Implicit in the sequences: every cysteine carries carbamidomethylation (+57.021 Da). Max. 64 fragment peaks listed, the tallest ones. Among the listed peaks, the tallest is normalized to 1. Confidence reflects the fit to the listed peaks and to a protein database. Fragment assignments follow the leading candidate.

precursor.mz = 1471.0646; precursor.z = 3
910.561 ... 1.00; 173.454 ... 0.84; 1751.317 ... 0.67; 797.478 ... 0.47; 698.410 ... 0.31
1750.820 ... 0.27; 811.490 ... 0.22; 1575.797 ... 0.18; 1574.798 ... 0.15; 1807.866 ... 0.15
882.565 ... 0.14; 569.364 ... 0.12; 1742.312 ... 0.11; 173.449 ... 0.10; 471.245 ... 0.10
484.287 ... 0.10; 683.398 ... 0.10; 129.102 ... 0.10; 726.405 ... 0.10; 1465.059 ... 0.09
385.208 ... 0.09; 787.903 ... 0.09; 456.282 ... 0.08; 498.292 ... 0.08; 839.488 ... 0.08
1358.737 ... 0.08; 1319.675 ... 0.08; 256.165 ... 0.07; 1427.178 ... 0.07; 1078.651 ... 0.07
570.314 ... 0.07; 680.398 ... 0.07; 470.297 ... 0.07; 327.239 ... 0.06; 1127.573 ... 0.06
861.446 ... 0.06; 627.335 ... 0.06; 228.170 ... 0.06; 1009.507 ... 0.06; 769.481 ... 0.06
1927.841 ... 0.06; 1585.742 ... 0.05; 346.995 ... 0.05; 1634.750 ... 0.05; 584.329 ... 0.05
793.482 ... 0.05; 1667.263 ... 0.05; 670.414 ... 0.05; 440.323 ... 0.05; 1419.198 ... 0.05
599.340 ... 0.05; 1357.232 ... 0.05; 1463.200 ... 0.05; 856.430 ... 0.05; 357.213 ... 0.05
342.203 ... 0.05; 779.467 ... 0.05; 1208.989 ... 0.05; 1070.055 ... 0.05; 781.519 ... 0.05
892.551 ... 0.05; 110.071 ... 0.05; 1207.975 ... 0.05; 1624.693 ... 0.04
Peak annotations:
910.561,b8+
1751.317,y32++
797.478,b7+
698.410,b6+
1575.797,y14+ isotope
1574.798,y14+
1807.866,y33++
882.565,a8+
569.364,b5+
1742.312,y32-H2O++
471.245,int. VELE
484.287,y4+
129.102,y1-H2O+
1465.059,p-H2O+++
787.903,y14++
456.282,b4+
1319.675,y11+
1427.178,y26++
1078.651,b10+
680.398,b6-H2O+
470.297,int. KVEL
327.239,b3+
228.170,b2+
1009.507,y8+
769.481,a7+
1585.742,y29++
1667.263,y30++
670.414,a6+
1419.198,b26++
856.430,y15++
357.213,int. KVE
342.203,int. VEL
779.467,b7-H2O+
892.551,b8-H2O+
110.071,imm. H
Plausible peptides:
#1 VKVELEVLPAYMN(deam)APDAMADDAIEIHPGTPNVYFTNHISK | likely
Precursor neutral mass: 4410.172 Da

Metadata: Organisms in this study: Sulfurospirillum multivorans and Sulfurospirillum cavolei NBRC 109482. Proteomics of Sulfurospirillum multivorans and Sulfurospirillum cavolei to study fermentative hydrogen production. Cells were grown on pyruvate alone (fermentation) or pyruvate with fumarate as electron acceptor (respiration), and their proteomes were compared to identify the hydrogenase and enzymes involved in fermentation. Conditions of this sample: material: cells; extract: crude extract, short SDS gel cleanup. Proteins were digested with trypsin. The instrument in this experiment was Orbitrap Fusion; ions were fragmented by HCD.